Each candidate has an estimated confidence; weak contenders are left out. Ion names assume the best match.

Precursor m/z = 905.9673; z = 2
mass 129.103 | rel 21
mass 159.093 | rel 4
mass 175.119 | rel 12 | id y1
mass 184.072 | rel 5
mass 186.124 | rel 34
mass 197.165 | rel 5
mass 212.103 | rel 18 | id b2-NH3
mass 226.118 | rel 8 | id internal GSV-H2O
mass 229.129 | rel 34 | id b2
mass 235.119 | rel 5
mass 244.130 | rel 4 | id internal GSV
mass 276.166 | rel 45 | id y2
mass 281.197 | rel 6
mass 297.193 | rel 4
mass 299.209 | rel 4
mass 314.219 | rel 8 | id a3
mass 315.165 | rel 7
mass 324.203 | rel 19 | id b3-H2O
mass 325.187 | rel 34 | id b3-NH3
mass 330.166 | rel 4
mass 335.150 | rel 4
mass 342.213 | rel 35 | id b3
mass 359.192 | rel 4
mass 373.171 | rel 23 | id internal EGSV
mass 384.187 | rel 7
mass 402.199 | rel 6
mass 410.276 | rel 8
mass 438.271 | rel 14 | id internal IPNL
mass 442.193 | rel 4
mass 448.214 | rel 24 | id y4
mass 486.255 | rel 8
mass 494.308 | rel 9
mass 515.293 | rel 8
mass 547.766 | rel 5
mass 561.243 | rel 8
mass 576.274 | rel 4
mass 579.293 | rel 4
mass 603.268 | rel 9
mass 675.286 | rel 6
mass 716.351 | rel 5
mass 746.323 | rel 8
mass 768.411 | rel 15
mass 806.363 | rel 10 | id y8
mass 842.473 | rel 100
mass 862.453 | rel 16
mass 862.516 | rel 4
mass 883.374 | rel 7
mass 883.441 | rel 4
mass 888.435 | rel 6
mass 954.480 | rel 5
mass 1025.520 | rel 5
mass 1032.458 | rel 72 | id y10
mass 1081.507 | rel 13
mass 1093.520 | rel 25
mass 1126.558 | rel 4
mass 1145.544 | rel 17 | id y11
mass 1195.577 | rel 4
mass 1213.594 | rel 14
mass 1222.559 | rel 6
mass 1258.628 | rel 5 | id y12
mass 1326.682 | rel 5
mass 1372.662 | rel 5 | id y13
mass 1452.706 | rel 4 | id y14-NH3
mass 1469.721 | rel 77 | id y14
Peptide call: [Carbamyl]-GKIPNLLPEGSVDGDTR
Confidence in the match: almost certain
Modifications: carbamylation on the N-terminus
Formula: C76H127N23O28
Mass error: -1.1 ppm
Intensity explained: 51%
Bond coverage: 10 of 16
From protein: Plasminogen activator inhibitor 2 (SERPINB2, P05120)
Taxon: Homo sapiens
Stretches of unproven order: G1-K2, P8-E9, G10-D13, G14-D15

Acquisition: Taxonomy: Homo sapiens. Digestion of the proteins employed trypsin. Fragmentation: HCD.